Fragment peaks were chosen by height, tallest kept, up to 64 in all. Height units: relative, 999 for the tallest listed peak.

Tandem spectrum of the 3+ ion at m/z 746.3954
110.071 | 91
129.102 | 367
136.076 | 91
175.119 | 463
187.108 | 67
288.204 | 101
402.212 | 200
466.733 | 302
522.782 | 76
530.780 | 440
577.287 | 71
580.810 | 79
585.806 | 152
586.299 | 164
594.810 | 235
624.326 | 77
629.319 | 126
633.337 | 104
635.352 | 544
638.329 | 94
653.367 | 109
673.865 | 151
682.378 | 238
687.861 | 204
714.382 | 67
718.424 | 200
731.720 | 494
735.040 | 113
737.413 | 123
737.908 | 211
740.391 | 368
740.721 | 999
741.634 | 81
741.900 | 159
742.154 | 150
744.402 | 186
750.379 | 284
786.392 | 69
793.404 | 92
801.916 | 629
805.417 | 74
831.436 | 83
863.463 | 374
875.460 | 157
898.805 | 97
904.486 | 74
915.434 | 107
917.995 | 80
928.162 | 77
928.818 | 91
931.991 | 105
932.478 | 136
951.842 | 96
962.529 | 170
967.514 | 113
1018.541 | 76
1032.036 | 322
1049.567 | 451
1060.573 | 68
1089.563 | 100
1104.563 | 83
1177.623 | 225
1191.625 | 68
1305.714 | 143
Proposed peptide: RRYTPEEKQSVLDFIAER
Certainty: almost certain
Close rivals: none close
Molecular formula: C98H157N29O31
Monoisotopic mass: 2236.1600 Da
Explained intensity: 64%
Bonds covered: 11 of 17
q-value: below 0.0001
From protein: Transposase IS3/IS911 family protein (Amuc_0127, B2ULS7)
Residues: 11-28
Protein's organism: Akkermansia muciniphila
Observed mass: 2236.164 Da
Residues the ladder does not order: R1-E6, F14-I15
What each peak is: Imm-Y (136.076) | y1 (175.119) | int(SV) (187.108) | b6²⁺ (402.212) | b7²⁺ (466.733) | b8²⁺ (530.780) | b9-H2O²⁺ (585.806) | b9-NH3²⁺ (586.299) | b9²⁺ (594.810) | b10-H2O²⁺ (629.319) | y5 (635.352) | b10²⁺ (638.329) | y11²⁺ (653.367) | b11²⁺ (687.861) | p-H2O³⁺ (740.391) | p-NH3³⁺ (740.721) | b12²⁺ (744.402) | y6 (750.379) | b6-NH3 (786.392) | b13-NH3²⁺ (793.404) | b13²⁺ (801.916) | y7 (863.463) | b7-NH3 (915.434) | b15²⁺ (931.991) | y8 (962.529) | b16²⁺ (967.514) | b17²⁺ (1032.036) | y9 (1049.567) | y10 (1177.623) | y11 (1305.714)

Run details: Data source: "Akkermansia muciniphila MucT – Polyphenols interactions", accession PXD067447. Organism: Akkermansia muciniphila ATCC BAA-835. Cell pellets lysed by sonication in Tris buffer, proteins reduced, alkylated and trypsin digested; peptides analysed by nanoLC-MS/MS on an nLC1000 with an Orbitrap Exploris 480. Sample details: strain: MucT (ATCC BAA-835); material: cells; medium: basal medium; treatment: vehicle control; time: 21 h. Digestion: trypsin. Spectra were acquired by HCD fragmentation; the instrument was Orbitrap Exploris 480.